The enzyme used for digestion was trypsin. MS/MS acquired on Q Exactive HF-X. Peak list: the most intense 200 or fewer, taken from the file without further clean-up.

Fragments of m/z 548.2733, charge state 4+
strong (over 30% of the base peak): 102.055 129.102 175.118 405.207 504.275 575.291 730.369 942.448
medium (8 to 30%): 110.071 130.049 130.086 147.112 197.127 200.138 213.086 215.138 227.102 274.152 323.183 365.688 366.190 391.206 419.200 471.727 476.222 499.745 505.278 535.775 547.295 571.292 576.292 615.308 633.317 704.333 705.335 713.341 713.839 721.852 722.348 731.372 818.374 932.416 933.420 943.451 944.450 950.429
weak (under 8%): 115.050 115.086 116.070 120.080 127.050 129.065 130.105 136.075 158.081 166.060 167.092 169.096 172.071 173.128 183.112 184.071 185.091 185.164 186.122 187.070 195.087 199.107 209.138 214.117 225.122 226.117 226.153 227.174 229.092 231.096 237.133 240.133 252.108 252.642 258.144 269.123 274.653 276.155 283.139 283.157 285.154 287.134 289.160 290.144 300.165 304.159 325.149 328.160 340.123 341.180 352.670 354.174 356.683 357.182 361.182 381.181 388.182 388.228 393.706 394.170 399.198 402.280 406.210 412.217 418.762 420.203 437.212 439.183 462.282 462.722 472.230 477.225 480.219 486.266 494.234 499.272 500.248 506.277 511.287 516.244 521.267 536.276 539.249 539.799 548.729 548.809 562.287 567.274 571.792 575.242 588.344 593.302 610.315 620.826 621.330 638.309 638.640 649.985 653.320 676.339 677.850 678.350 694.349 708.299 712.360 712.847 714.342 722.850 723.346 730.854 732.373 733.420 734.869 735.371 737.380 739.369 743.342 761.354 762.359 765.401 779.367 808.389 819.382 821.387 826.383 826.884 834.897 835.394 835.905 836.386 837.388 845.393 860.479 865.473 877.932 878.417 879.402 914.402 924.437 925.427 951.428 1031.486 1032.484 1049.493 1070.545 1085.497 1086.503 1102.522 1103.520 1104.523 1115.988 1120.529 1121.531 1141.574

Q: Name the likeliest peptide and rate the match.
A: ELGHGVEGGNVAKPDPEVTER
Posterior probability: 0.99

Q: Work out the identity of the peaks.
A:
102.055,a1
110.071,H immonium
115.050,internal-GG
167.092,internal-GH-28
172.071,internal-GN
175.118,y1
185.091,internal-PD-28
186.122,internal-NV-28
187.070,internal-EG
195.087,internal-GH
199.107,internal-PE-28
200.138,internal-AK
213.086,internal-PD
214.117,internal-NV
215.138,a2
225.122,b2-18
226.153,internal-KP
227.102,internal-PE
229.092,internal-GGN
231.096,internal-TE
252.108,internal-GHG
252.642,y4^2+
285.154,internal-NVA
287.134,y2-17
304.159,y2
328.160,internal-GGNV
341.180,internal-KPD
352.670,b7-18^2+
356.683,y6-18^2+
357.182,y6-18^2+ M+1
365.688,y6^2+
366.190,y6^2+ M+1
381.181,b8-18^2+
388.182,y3-17
405.207,y3
406.210,y3 M+1
412.217,internal-AKPD
419.200,b4-18
420.203,b4-18 M+1
437.212,b4
439.183,internal-PDPE
462.722,y8-18^2+
471.727,y8^2+
472.230,y8^2+ M+1
476.222,b5-18
477.225,b5-18 M+1
486.266,y4-18
494.234,b5
504.275,y4
505.278,y4 M+1
506.277,y4 M+2
516.244,b11-18^2+
535.775,y9^2+
536.276,y9^2+ M+1
562.287,y10-18^2+
571.292,y10^2+
571.792,y10^2+ M+1
575.291,b6-18
576.292,b6-18 M+1
593.302,b6
615.308,y5-18
620.826,y11^2+
621.330,y11^2+ M+1
633.317,y5
649.985,y19^3+
677.850,y12^2+
678.350,y12^2+ M+1
694.349,a7
704.333,b7-18
705.335,b7-18 M+1
712.360,y6-18
713.341,y6-17
714.342,y6-17 M+1
721.852,b15-18^2+
722.348,b7
723.346,b7 M+1
730.369,y6
730.854,b15^2+
731.372,y6 M+1
732.373,y6 M+2
734.869,y14^2+
735.371,y14^2+ M+1
761.354,b8-18
762.359,b8-18 M+1
779.367,b8
808.389,a9
818.374,b9-18
819.382,b9-18 M+1
834.897,b17-18^2+
835.394,b17-18^2+ M+1
836.386,b9
837.388,b9 M+1
845.393,y7
924.437,y8-18
925.427,y8-17
932.416,b10-18
933.420,b10-18 M+1
942.448,y8
943.451,y8 M+1
944.450,y8 M+2
950.429,b10
951.428,b10 M+1
1031.486,b11-18
1032.484,b11-18 M+1
1049.493,b11
1070.545,y9
1102.522,b12-18
1103.520,b12-18 M+1
1104.523,b12-18 M+2
1120.529,b12
1121.531,b12 M+1
1141.574,y10

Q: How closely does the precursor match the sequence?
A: Calculation gives m/z 548.2751, hence an error of -3.3 ppm.

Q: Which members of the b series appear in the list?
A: b4, b5, b6, b7, b8, b9, b10, b11, b12 and b15.

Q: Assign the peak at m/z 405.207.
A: m/z 405.207 is identified as y3, representing the last 3 residues (TER), charge 1+.

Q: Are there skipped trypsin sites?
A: The peptide contains none.